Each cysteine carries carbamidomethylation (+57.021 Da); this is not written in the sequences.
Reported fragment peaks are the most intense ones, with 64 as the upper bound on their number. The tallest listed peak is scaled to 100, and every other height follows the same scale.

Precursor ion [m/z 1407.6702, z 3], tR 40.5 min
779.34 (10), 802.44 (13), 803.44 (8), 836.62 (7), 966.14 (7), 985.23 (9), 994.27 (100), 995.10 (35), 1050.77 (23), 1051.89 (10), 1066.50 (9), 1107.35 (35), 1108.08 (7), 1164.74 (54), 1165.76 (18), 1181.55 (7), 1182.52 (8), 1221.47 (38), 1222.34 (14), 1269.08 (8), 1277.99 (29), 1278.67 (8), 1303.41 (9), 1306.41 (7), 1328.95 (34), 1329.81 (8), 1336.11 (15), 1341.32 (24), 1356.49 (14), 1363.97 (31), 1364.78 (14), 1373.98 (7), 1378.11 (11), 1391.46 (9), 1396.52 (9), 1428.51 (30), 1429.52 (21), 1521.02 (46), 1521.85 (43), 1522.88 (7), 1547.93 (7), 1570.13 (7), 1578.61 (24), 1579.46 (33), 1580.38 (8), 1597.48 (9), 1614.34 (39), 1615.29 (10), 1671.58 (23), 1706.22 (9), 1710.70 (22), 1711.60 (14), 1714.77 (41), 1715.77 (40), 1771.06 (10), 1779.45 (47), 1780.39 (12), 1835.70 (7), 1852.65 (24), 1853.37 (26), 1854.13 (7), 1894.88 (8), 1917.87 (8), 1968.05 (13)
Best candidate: SLSTEFESNADGQEATLLDLIGEEDERIENIGNVEDLR (probable)
PTMs: none
Molecular formula: C176H282N48O72
Explained intensity: 46%
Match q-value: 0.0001
Stretches of unproven order: S1-L2, S3-E5, F6-E7, S8-A10, G12-Q13, A15-T16, G22-E24, D25-I31, G32-R38
Peak assignments: 802.44: y7 | 803.44: y7 M+1 | 836.62: y14(2+) | 994.27: y17(2+) | 1050.77: y18(2+) | 1066.50: b10 | 1107.35: y19(2+) | 1164.74: y20(2+) | 1181.55: b11 | 1221.47: y21(2+) or b12-NH3 | 1277.99: y22(2+) | 1341.32: y36(3+) | 1363.97: y24(2+) | 1428.51: y25(2+) | 1521.02: y27(2+) | 1578.61: y28(2+) | 1710.70: b31(2+) | 1714.77: y31(2+) | 1852.65: y33(2+)

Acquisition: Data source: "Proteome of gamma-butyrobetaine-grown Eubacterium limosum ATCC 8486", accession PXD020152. The sample is from Eubacterium limosum. Enzymatic digestion was performed using trypsin. Spectra were acquired on Orbitrap Fusion. MS2 resolution: low (0.5 m/z tolerance).